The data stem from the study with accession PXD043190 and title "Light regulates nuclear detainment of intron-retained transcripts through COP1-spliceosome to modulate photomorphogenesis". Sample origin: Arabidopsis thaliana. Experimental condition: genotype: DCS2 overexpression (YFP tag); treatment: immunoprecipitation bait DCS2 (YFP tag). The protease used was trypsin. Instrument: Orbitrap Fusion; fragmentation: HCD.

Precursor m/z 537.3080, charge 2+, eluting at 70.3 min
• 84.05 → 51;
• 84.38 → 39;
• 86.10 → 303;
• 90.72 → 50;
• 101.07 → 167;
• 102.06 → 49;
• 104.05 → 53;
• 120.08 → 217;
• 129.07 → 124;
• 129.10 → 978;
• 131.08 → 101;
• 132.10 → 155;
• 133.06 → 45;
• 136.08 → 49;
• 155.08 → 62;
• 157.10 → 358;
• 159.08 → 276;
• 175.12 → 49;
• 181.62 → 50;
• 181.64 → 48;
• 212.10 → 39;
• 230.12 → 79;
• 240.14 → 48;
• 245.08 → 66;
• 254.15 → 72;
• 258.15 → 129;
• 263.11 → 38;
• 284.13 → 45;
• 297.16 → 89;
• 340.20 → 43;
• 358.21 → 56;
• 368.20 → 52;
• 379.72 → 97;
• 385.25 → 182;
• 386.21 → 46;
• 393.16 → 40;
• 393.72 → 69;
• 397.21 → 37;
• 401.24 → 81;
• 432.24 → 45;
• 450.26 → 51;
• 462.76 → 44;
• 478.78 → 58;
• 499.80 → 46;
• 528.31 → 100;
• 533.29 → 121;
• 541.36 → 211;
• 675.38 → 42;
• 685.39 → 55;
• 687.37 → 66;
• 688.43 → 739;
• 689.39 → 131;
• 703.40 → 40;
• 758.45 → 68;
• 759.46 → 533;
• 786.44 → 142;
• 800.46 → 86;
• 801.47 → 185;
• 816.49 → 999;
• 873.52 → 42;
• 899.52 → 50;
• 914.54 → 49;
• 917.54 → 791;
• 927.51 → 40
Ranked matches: {"GVTGAFRPGVL": "99%"}
Modifications: none
Calculated monoisotopic mass: 1072.6029 Da
Share of listed intensity explained: 80%
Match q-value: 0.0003
Precursor neutral mass: 1072.601 Da
Stretches of unproven order: G1-V2, G9-V10
Ion assignments: {"immonium L/I": 86.10, "int. GA-CO": 101.07, "immonium F": 120.08, "int. GA": 129.07, "a2": 129.10, "int. TG-CO": 131.08, "y1": 132.10, "int. PG": 155.08, "b2": 157.10, "int. TG": 159.08, "int. TGA-H2O": 212.10, "int. TGA": 230.12, "b3-H2O": 240.14, "int. PGV": 254.15, "b3": 258.15, "b4-H2O": 297.16, "a5": 358.21, "b5-H2O": 368.20, "y4": 385.25, "b5": 386.21, "b8^2": 393.72, "int. FRP": 401.24, "y9-H2O^2": 450.26, "b10-H2O^2": 462.76, "y10-H2O^2": 499.80, "prec-H2O^2": 528.31, "y5": 541.36, "y6": 688.43, "a8": 758.45, "y7": 759.46, "b8": 786.44, "y8": 816.49, "y9-H2O": 899.52, "y9": 917.54}